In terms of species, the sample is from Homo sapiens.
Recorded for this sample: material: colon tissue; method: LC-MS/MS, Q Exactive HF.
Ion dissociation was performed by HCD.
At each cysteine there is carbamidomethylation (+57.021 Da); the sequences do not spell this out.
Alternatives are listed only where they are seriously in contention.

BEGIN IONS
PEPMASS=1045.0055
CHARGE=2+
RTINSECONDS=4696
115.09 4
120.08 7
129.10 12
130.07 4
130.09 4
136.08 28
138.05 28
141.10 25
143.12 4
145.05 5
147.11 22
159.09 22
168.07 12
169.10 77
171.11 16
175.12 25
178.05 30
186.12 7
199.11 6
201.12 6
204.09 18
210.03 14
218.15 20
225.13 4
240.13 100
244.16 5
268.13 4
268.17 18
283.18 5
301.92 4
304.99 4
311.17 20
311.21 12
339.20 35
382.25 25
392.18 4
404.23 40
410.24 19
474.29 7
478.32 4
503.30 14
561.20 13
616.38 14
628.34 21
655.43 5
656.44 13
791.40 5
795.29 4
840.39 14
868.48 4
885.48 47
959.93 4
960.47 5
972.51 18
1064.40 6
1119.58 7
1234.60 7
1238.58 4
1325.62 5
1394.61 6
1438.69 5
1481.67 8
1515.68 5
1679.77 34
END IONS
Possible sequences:
1. VAPAAPTSCDFSPGDLVWAK (99%)
Theoretical neutral mass: 2087.9986 Da; Intensity explained: 57%; Cleavages seen: 14 of 19; Taxon: Homo sapiens; Residues the ladder does not order: V1-A2, P6-T7, S8-C9, P13-D15
Identified fragments:
m/z 120.08: Imm-F
m/z 129.10: y1-H2O
m/z 130.09: y1-NH3
m/z 143.12: a2
m/z 147.11: y1
m/z 159.09: Imm-W
m/z 171.11: b2
m/z 201.12: y2-NH3
m/z 218.15: y2
m/z 240.13: internal APA
m/z 268.17: b3
m/z 311.17: internal APAA
m/z 311.21: a4
m/z 339.20: b4
m/z 382.25: a5
m/z 404.23: y3
m/z 410.24: b5
m/z 503.30: y4
m/z 561.20: internal PTSCD
m/z 616.38: y5
m/z 840.39: y15++
m/z 885.48: y8
m/z 972.51: y9
m/z 1119.58: y10
m/z 1234.60: y11
m/z 1481.67: y13
m/z 1679.77: y15